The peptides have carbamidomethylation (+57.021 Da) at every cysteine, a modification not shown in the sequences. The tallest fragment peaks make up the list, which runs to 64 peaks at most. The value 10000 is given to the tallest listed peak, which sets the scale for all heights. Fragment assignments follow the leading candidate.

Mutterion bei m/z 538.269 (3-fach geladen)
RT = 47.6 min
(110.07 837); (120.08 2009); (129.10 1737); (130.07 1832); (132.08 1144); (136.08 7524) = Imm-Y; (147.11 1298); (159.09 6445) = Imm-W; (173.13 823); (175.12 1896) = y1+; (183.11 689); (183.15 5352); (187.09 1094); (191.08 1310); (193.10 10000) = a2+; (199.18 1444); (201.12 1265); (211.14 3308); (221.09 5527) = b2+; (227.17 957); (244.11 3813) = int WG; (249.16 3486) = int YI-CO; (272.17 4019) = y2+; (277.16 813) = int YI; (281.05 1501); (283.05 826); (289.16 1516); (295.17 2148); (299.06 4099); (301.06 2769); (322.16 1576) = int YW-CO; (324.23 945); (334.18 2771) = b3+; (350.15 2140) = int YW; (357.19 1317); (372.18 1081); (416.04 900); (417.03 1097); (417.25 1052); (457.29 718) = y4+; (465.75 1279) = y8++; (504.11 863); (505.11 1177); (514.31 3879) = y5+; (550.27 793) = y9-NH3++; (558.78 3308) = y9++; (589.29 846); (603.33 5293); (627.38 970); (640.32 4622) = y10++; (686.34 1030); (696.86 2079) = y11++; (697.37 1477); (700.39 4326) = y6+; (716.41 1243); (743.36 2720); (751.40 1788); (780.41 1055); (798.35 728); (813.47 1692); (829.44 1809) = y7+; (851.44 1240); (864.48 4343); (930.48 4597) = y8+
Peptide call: GYIYWTEWGGKPR (prob. 99%)
Mods: none
Calculated monoisotopic mass: 1611.7834 Da
Explained intensity: 52%
Cleavages seen: 10 of 12
Taxon: Homo sapiens
Precursor neutral mass: 1611.785 Da
Order not fixed by the main ion series: G1-Y2, G10-K11

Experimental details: Taxonomy: Homo sapiens. Proteins were digested with trypsin. Fragmented by HCD.